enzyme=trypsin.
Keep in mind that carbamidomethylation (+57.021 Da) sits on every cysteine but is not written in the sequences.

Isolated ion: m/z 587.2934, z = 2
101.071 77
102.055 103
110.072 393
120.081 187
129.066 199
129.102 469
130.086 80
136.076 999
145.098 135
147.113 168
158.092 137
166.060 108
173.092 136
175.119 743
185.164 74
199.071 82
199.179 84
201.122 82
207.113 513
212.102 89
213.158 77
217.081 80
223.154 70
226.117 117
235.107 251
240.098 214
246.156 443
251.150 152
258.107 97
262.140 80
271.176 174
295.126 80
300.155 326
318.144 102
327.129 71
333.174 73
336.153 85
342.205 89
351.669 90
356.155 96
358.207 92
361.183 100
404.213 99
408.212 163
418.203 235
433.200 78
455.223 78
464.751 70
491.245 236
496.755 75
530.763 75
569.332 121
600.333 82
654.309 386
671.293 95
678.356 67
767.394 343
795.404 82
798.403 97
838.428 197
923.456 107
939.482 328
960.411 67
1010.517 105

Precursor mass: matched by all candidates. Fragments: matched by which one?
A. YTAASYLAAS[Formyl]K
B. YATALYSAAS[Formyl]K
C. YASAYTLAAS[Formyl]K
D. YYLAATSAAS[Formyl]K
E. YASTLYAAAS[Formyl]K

It's B: YATALYSAAS[Formyl]K. The matched b and y ions number 8 for A, 12 for B, 7 for C, 7 for D and 7 for E.

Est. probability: 0.90
Ions assigned: y1 at 147.113, y2 at 262.140, y3 at 333.174, y4 at 404.213, y5 at 491.245, y6 at 654.309, y7 at 767.394, y8 at 838.428, y9 at 939.482, y10 at 1010.517, b2 at 235.107, b3 at 336.153, y1-H2O at 129.102, y1-NH3 at 130.086, y10-H2O(2+) at 496.755, b3-H2O at 318.144, a2 at 207.113, internal-AAS[Formyl]-H2O at 240.098, internal-AAS[Formyl] at 258.107, imm. Y at 136.076